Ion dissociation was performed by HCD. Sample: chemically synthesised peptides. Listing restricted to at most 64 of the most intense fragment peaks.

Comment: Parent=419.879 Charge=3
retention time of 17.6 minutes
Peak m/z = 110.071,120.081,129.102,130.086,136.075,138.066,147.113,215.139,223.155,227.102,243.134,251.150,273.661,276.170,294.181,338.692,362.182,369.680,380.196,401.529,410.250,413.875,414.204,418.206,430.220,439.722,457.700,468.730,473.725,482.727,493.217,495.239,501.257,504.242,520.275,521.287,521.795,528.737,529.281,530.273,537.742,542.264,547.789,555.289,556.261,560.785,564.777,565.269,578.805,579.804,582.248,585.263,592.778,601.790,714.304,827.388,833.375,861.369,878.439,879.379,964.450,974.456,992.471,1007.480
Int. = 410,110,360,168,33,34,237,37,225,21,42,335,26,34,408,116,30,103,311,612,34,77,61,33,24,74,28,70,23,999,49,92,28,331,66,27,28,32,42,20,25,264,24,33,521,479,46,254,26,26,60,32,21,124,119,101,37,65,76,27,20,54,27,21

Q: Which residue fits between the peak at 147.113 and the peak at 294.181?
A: The peaks are 147.068 apart, matching phenylalanine (F) with residue mass 147.068.

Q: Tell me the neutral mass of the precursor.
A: Result 1256.615 Da; calc: (m/z − 1.00728) × 3.

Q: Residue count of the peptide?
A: Its length is 10 residues.

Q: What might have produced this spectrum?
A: HLESDRPEFK
P(correct): 0.99

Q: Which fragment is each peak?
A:
* 110.071 = immonium H
* 120.081 = immonium F
* 129.102 = y1-H2O
* 130.086 = y1-NH3
* 147.113 = y1
* 215.139 = int. LE-CO
* 223.155 = a2
* 227.102 = int. PE
* 243.134 = int. LE
* 251.150 = b2
* 276.170 = y2-H2O
* 294.181 = y2
* 338.692 = y5^2
* 362.182 = b3-H2O
* 369.680 = b6^2
* 380.196 = b3
* 413.875 = p-H2O^3
* 414.204 = p-NH3^3
* 418.206 = b7^2
* 439.722 = y7^2
* 473.725 = b8-H2O^2
* 482.727 = b8^2
* 495.239 = y8-H2O^2
* 504.242 = y8^2
* 520.275 = y4
* 530.273 = int. RPEF
* 556.261 = b9^2
* 560.785 = y9^2
* 582.248 = b5
* 878.439 = y7
* 964.450 = b8
* 1007.480 = y8

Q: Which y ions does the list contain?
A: y1, y2, y4, y5, y7, y8 and y9.

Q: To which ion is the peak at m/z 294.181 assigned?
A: m/z 294.181 is due to y2, that is, the last 2 residues (FK), charge 1+.

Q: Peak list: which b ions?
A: b2, b3, b5, b6, b7, b8 and b9.